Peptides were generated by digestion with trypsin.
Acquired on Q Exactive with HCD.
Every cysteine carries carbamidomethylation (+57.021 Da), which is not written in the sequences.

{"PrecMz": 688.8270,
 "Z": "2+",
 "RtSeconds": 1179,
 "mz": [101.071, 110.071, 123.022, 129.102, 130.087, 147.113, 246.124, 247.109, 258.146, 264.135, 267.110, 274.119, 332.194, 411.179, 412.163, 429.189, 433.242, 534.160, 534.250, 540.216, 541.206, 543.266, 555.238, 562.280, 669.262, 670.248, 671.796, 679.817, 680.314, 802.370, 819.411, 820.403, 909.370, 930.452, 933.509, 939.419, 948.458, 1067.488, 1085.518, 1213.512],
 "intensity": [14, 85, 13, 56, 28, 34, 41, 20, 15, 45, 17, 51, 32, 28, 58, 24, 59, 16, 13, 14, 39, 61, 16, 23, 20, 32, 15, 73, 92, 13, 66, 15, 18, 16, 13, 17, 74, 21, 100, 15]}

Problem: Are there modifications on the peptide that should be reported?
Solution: None.

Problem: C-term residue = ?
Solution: That is lysine (K).

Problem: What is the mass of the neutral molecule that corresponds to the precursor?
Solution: M = (m/z − 1.00728) × 2 = 1375.639 Da.

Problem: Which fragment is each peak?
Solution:
y1 147.113
y3 332.194
y4 433.242
y5 562.280
y8 948.458
y9 1085.518
y9 2+ 543.266
b3 429.189
y1-H2O 129.102
y1-NH3 130.087
y2-NH3 258.146
y8-H2O 930.452
b2-H2O 274.119
b3-H2O 411.179
b3-NH3 412.163
b4-H2O 540.216
b4-NH3 541.206
b5-H2O 669.262
b5-NH3 670.248
b10-NH3 1213.512
a1 101.071
a2 264.135
precursor-H2O 2+ 679.817
precursor-NH3 2+ 680.314
int HE 267.110
immonium H 110.071

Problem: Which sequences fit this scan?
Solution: QYHEEKETGQK 0.99